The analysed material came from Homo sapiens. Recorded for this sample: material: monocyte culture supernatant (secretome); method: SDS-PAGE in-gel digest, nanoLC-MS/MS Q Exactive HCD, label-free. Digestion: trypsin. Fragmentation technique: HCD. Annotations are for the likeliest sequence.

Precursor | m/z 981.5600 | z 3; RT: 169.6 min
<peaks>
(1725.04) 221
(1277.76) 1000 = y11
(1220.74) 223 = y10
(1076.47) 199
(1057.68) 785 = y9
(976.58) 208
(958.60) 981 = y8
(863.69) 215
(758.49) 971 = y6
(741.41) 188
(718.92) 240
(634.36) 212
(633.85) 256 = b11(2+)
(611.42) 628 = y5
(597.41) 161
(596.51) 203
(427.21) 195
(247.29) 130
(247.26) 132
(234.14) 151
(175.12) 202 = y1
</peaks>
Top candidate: VVGRPQPQLQYVDALGYVSLFPLLLR with an M+1 precursor
Reliability: probable
Modified residues: none | Theoretical neutral mass: 2940.6589 Da | Matched intensity: 67% | Bond coverage: 8 of 25 | Protein: Mannosyl-oligosaccharide glucosidase (MOGS, Q13724) | Residues: 675-700 | Measured neutral mass: 2941.658 Da (M+1 peak) | Order not shown by the fragments: V1-Y11, V12-L15, S19-L20, P22-L25